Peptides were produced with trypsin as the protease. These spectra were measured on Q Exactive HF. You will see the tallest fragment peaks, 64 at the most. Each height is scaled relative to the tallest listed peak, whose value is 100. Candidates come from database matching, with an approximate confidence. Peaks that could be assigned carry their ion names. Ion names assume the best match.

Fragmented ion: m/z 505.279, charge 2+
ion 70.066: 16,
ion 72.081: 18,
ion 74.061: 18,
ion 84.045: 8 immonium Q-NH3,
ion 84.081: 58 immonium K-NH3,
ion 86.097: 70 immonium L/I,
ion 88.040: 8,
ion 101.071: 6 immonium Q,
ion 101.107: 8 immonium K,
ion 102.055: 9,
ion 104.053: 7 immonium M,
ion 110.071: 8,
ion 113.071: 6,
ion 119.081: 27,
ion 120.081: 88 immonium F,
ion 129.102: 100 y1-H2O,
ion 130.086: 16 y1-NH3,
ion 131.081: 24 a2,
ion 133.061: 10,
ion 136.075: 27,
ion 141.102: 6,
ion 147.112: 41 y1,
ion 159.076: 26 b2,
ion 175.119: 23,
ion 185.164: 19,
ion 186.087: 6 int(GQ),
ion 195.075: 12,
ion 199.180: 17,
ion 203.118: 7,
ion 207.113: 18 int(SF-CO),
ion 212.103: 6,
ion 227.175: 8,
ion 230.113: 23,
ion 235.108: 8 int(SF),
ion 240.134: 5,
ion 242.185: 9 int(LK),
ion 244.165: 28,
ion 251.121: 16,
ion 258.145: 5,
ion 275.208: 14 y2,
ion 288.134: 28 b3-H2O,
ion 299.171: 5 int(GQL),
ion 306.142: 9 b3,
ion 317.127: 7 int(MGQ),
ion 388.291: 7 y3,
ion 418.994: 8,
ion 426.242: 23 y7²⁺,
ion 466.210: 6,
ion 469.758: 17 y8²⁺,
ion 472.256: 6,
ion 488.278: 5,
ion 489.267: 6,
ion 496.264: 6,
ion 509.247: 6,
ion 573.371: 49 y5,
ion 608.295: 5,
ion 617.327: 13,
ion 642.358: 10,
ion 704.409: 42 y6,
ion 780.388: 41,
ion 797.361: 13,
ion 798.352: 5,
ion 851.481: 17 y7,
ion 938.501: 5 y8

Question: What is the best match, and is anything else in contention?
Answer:
1. ASFMGQLKK - near certain, 99%